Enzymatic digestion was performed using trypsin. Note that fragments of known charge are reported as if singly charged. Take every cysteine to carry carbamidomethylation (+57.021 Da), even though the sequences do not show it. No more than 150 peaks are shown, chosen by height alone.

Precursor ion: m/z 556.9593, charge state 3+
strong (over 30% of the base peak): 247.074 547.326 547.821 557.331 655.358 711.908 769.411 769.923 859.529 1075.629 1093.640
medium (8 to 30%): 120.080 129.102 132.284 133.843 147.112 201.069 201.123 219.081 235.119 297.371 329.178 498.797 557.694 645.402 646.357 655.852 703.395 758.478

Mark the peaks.
y1 +K at 147.11, y6 at 645.40, y7 +L at 758.48, y8 +T at 859.53, y9^2 +H at 498.80, y10 +P at 1093.64, y10^2 at 547.33, y12^2 +SE at 655.36, y13^2 +I at 711.91, y14^2 +D at 769.41, b2 +MD at 247.07, y1-H2O at 129.10, y10-H2O at 1075.63, y12-H2O^2 at 646.36, y13-NH3^2 at 703.40, a2 at 219.08, internal-IS at 201.12, internal-PH at 235.12

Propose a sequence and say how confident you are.
MDISEPHTLTINGLK, probability 0.99

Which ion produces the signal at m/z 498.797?
The signal at m/z 498.797 is annotated y9^2: the last 9 residues (HTLTINGLK), charge 2+.

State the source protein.
Serine/threonine-protein phosphatase 1 regulatory subunit 10-like (LOC113501207, A0A7E5WD23, Trichoplusia ni), residues 101 to 115.

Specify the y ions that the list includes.
y1, y6, y7, y8, y9, y10, y12, y13 and y14.

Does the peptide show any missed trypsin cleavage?
The peptide contains none.